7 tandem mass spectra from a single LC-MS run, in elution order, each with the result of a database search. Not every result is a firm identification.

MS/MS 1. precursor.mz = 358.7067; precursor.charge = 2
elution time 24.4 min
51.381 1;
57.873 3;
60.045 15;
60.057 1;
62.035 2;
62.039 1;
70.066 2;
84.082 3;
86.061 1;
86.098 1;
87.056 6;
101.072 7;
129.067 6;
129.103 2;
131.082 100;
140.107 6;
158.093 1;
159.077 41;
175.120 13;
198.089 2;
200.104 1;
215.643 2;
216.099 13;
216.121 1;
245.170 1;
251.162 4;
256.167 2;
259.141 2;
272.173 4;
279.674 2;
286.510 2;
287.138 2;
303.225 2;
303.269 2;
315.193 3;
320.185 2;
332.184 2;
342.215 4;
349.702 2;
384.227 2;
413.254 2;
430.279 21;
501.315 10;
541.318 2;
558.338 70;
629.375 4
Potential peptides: {"SAGAAK[+56.0262]R": "90%"}
PTMs: propionylation on K6; Molecular formula: C29H53N11O10; Bond coverage: 5 of 6; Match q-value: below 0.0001; Neutral mass: 715.399 Da; Residues the ladder does not order: A5-K6
Peak annotations:
mz,ion
60.045,a1
101.072,int AG-CO
129.067,int AG
131.082,a2
158.093,y1-NH3
159.077,b2
175.120,y1
198.089,b3-H2O
200.104,int AGA
216.099,b3
251.162,y4(2+)
256.167,int AK[+56.0262]
259.141,a4
279.674,y5(2+)
287.138,b4
315.193,y6(2+)
342.215,y2-NH3
349.702,p-H2O(2+)
384.227,int GAAK[+56.0262]
413.254,y3-NH3
430.279,y3
501.315,y4
558.338,y5
629.375,y6

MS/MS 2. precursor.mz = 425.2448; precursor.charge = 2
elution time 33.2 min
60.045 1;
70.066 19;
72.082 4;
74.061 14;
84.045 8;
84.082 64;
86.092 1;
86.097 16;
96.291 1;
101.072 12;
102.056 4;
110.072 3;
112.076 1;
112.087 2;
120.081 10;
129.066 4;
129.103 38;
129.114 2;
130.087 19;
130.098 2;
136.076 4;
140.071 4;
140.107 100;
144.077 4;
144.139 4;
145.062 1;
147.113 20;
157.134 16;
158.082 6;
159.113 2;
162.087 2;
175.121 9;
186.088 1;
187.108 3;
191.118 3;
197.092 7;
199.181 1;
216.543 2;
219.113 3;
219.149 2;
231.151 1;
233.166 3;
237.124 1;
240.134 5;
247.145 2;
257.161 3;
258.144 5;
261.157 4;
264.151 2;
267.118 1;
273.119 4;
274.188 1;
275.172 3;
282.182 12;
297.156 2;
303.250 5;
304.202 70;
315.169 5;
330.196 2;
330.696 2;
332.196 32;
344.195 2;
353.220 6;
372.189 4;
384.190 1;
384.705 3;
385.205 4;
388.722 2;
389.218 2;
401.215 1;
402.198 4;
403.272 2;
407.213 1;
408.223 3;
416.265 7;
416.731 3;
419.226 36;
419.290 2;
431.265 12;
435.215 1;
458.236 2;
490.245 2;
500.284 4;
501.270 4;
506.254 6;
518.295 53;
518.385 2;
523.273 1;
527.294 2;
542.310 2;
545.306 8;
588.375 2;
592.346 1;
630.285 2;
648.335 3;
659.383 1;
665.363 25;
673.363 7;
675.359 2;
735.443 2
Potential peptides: {"K[+56.0262]FVSGQK": "90%"}
PTMs: propionylation on K1; Molecular formula: C39H64N10O11; Bond coverage: 6 of 6; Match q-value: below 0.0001; Neutral mass: 848.475 Da; Residues the ladder does not order: none
Peak annotations:
mz,ion
60.045,immonium S
72.082,immonium V
84.045,immonium Q-NH3
84.082,immonium K-NH3
101.072,immonium Q
120.081,immonium F
129.103,y1-H2O
130.087,y1-NH3
145.062,int SG
147.113,y1
157.134,a1
159.113,int VS-CO
186.088,int GQ
187.108,int VS
219.149,int FV-CO
247.145,int FV
257.161,y2-H2O
258.144,y2-NH3
273.119,int SGQ
275.172,y2
304.202,a2
315.169,b2-NH3
332.196,b2
372.189,int VSGQ
401.215,y4-H2O
402.198,y4-NH3
403.272,a3
416.731,p-NH3(2+)
419.226,y4
431.265,b3
500.284,b4-H2O
501.270,b4-NH3
518.295,b4
648.335,y6-NH3
665.363,y6

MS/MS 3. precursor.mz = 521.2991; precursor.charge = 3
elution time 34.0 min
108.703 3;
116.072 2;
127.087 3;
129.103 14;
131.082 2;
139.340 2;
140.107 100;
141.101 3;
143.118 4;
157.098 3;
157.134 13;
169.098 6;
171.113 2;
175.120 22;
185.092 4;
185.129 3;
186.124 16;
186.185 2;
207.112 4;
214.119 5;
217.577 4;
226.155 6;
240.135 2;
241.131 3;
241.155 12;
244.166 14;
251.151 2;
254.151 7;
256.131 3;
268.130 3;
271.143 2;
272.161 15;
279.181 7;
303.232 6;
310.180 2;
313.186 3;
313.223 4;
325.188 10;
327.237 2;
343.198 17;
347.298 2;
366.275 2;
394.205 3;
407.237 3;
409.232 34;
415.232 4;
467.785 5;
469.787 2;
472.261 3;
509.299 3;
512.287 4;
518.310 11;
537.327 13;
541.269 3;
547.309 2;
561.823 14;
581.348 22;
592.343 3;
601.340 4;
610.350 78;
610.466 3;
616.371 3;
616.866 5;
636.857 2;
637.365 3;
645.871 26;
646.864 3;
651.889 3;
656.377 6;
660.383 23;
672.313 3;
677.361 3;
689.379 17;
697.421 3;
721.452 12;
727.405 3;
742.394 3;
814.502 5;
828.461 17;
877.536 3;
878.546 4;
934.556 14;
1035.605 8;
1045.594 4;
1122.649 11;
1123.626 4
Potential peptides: {"K[+56.0262]SAPSTGGVK[+56.0262]KPHR": "75%", "[+56.0262]-KSAPSTGGVK[+56.0262]KPHR": "10%"}
Neutral mass: 1560.875 Da
Peak annotations for the first candidate:
mz,ion
129.103,int GV-CO
141.101,int AP-CO
157.098,int GV
157.134,a1
169.098,int AP
175.120,y1
185.092,int PS
214.119,int GGV
226.155,int KP
244.166,a2
254.151,b2-H2O
256.131,int SAP
272.161,b2
313.223,int K[+56.0262]K
325.188,b3-H2O
343.198,b3
407.237,y11(3+)
409.232,y3
467.785,y8(2+)
509.299,y9-H2O(2+)
518.310,y9(2+)
537.327,y4
561.823,y10(2+)
601.340,y11-H2O(2+)
610.350,y11(2+)
636.857,y12-H2O(2+)
637.365,y12-NH3(2+)
645.871,y12(2+)
689.379,y13(2+)
721.452,y5
877.536,y7
934.556,y8
1035.605,y9
1122.649,y10

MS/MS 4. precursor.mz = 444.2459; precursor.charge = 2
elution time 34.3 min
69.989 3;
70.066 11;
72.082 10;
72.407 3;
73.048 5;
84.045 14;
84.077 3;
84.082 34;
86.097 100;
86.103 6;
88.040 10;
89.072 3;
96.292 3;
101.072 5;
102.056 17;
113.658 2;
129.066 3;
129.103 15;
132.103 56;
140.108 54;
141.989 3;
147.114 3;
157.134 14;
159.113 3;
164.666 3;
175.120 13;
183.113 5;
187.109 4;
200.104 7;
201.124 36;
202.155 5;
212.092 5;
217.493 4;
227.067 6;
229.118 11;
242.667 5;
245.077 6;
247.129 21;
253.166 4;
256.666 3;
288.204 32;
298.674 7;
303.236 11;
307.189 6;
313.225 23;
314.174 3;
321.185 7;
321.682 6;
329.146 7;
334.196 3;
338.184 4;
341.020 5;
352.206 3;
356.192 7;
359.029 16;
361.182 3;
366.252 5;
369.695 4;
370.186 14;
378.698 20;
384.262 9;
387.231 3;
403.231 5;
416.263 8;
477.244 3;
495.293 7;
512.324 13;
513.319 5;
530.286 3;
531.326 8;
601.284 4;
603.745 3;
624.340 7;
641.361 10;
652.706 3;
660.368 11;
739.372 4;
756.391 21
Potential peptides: {"KK[+56.0262]AQEDL": "80%", "K[+56.0262]KAQEDL": "10%"}
Neutral mass: 886.477 Da
Peak annotations for the first candidate:
mz,ion
84.045,immonium E-H2O
84.082,immonium K-NH3
86.097,immonium L/I
88.040,immonium D
101.072,immonium Q
102.056,immonium E
132.103,y1
200.104,int AQ
227.067,int ED-H2O
229.118,y2-H2O
245.077,int ED
247.129,y2
256.666,b4(2+)
313.225,b2
321.185,b5(2+)
329.146,int AQE
366.252,b3-H2O
369.695,b6-H2O(2+)
370.186,b6-NH3(2+)
378.698,b6(2+)
384.262,b3
495.293,b4-NH3
512.324,b4
624.340,b5-NH3
641.361,b5
739.372,b6-NH3
756.391,b6

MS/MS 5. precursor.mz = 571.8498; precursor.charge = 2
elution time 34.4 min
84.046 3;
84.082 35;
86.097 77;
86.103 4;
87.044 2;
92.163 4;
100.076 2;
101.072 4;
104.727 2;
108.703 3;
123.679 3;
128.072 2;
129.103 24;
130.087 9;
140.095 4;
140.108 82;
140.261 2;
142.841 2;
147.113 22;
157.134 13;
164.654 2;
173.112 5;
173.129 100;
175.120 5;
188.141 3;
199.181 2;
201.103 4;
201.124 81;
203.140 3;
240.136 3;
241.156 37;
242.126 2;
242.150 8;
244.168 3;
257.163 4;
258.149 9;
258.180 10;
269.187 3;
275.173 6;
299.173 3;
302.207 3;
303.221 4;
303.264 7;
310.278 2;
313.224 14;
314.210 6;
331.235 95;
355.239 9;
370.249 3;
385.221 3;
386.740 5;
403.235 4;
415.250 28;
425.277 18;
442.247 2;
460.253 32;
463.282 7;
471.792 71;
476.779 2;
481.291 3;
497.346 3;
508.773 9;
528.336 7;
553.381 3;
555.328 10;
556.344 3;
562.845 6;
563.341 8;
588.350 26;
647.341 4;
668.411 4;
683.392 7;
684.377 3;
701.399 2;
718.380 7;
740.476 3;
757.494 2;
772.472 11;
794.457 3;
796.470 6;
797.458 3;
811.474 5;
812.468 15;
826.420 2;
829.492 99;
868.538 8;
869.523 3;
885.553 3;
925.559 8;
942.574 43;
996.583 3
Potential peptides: {"SLIGK[+56.0262]KGQQK": "90%"}
PTMs: propionylation on K5; Molecular formula: C50H91N15O15; Bond coverage: 9 of 9; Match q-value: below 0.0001; Neutral mass: 1141.685 Da; Residues the ladder does not order: none
Peak annotations:
mz,ion
84.046,immonium Q-NH3
84.082,immonium K-NH3
86.097,immonium L/I
101.072,immonium Q
129.103,y1-H2O
130.087,y1-NH3
147.113,y1
173.129,a2
201.124,b2
242.150,int GK[+56.0262]
257.163,y2-H2O
258.149,y2-NH3
275.173,y2
313.224,int K[+56.0262]K
314.210,b3
370.249,int GK[+56.0262]K
385.221,y3-H2O
386.740,y6(2+)
403.235,y3
415.250,y7(2+)
460.253,y4
463.282,y8-NH3(2+)
471.792,y8(2+)
528.336,y9(2+)
562.845,p-H2O(2+)
563.341,p-NH3(2+)
588.350,y5
740.476,b7
772.472,y6
812.468,y7-NH3
829.492,y7
868.538,b8
925.559,y8-NH3
942.574,y8
996.583,b9

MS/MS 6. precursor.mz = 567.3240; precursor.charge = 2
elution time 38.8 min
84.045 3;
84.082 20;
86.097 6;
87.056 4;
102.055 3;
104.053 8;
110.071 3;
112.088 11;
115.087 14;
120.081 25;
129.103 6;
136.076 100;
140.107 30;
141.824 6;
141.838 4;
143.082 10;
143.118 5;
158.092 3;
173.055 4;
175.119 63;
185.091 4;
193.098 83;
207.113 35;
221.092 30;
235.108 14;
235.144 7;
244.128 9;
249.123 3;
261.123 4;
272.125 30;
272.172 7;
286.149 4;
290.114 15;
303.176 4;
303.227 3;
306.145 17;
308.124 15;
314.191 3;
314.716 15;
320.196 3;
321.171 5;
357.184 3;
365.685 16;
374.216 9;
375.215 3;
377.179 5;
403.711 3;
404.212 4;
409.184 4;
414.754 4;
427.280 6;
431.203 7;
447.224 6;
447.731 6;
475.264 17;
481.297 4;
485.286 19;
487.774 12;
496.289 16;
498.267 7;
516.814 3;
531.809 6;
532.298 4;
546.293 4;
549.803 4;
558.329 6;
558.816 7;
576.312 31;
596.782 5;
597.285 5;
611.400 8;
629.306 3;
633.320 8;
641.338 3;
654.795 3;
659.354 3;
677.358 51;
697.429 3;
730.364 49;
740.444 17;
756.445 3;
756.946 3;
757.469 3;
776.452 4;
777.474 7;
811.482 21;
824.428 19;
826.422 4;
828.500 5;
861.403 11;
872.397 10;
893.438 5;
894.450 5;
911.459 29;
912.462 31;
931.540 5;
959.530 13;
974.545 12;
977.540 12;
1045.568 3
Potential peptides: {"AAYAEK[+56.0262]LRR": "90%"}
PTMs: propionylation on K6; Molecular formula: C50H84N16O14; Bond coverage: 6 of 8; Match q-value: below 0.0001; Neutral mass: 1132.633 Da; Residues the ladder does not order: K6-R8
Peak annotations:
mz,ion
84.045,immonium E-H2O
86.097,immonium L/I
102.055,immonium E
112.088,immonium R-NH3
115.087,a2
136.076,immonium Y
143.082,b2
158.092,y1-NH3
175.119,y1
306.145,b3
314.191,y2-NH3
314.716,y4(2+)
377.179,b4
414.754,y6(2+)
427.280,y3-NH3
487.774,y7-NH3(2+)
496.289,y7(2+)
531.809,y8(2+)
558.329,p-H2O(2+)
558.816,p-NH3(2+)
611.400,y4-NH3
740.444,y5-NH3
757.469,y5
811.482,y6-NH3
828.500,y6
931.540,a8
959.530,b8
974.545,y7-NH3
1045.568,y8-NH3

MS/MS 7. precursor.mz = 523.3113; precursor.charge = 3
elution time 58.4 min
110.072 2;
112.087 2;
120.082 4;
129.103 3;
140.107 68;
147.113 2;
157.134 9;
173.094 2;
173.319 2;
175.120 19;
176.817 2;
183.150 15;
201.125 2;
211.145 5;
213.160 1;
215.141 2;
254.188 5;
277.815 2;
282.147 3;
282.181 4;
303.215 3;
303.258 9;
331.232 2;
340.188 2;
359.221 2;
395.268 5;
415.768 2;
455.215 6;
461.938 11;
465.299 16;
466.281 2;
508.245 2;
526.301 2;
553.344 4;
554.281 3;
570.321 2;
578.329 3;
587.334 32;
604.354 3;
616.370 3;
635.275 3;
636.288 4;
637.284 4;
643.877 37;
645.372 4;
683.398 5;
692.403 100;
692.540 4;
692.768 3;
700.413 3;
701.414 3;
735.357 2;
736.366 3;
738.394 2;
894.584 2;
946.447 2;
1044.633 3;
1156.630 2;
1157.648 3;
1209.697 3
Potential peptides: {"K[+56.0262]PIEDVLLSSVRR": "90%"}
PTMs: propionylation on K1; Molecular formula: C69H122N20O21; Bond coverage: 10 of 12; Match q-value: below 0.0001; Neutral mass: 1566.912 Da; Residues the ladder does not order: S10-R12
Peak annotations:
mz,ion
112.087,immonium R-NH3
157.134,a1
175.120,y1
183.150,int PI-CO
201.125,int LS
211.145,int PI
213.160,int VL
254.188,a2
282.181,b2
340.188,int PIE
359.221,y6(2+)
395.268,b3
415.768,y7(2+)
455.215,int PIED
461.938,y12(3+)
465.299,y8(2+)
526.301,b9(2+)
554.281,int PIEDV
578.329,y10-H2O(2+)
587.334,y10(2+)
604.354,y5
643.877,y11(2+)
683.398,y12-H2O(2+)
692.403,y12(2+)
700.413,y6-NH3
738.394,b6
1044.633,y9
1156.630,y10-NH3

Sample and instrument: The specimen is from Homo sapiens. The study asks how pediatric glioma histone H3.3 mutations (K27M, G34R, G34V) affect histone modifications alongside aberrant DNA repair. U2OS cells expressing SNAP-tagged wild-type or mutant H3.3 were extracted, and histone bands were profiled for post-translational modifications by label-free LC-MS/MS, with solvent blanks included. The sample: strain: U2OS; material: cells (histone gel bands from total extract). enzyme=trypsin. Recorded with HCD fragmentation (instrument: Q Exactive HF).